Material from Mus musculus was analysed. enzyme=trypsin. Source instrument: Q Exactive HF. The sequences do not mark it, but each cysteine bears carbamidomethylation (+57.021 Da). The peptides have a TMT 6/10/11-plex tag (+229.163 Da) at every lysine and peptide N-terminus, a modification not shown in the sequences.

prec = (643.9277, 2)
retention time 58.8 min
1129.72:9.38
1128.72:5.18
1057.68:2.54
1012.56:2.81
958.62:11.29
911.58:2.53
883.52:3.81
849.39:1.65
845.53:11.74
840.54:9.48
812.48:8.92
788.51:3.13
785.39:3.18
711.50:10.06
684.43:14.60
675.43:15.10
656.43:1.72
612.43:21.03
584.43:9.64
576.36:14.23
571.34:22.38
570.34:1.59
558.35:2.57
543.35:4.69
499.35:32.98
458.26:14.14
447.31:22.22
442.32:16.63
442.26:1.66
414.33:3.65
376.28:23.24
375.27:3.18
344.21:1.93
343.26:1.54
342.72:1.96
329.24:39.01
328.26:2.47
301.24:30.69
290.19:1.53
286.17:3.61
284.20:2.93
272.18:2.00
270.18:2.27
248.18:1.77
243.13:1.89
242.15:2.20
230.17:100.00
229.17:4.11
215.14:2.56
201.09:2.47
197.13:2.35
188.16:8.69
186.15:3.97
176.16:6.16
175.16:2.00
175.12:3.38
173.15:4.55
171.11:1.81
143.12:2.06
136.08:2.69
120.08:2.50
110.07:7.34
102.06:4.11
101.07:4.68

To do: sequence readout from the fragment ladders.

The neutral mass of the precursor (m/z 643.9277, 2+) is 1285.841 Da.

From the C-terminus, the y series, with water plus one proton (19.018) as its origin:
y1 376.28: +357.26 = K(+229.16)
y2 447.31: +71.03 = A
y3 576.36: +129.05 = E
y4 675.43: +99.07 = V
y5 788.51: +113.08 = L/I
y6 845.53: +57.02 = G
y7 958.62: +113.09 = L/I
The whole peptide (MH+) lies 328.23 above the last y ion, matching V with the terminal +229.16

Series: b; read from: N-terminus; start: a proton (1.007):
b1 329.24: +328.23 = V with the terminal +229.16
b2 442.32: +113.08 = L/I
b3 499.35: +57.03 = G
b4 612.43: +113.08 = L/I
b5 711.50: +99.07 = V
b6 840.54: +129.04 = E
b7 911.58: +71.04 = A
Spacing between the final b ion and MH+ minus water: 357.26 = K(+229.16)

Match = VLGIVEAK, mass (calc.) = 1285.838 Da. The ladders do not distinguish L from I.

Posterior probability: 0.99
Ion assignments:
376.28 y1
447.31 y2
576.36 y3
675.43 y4
788.51 y5
845.53 y6
958.62 y7
329.24 b1
442.32 b2
499.35 b3
612.43 b4
711.50 b5
840.54 b6
911.58 b7
558.35 y3-H2O
301.24 a1
414.33 a2
584.43 a4
143.12 internal-LG-CO
171.11 internal-LG
201.09 internal-EA
270.18 internal-GIV
284.20 internal-LGI
102.06 immonium E
230.17 intact tag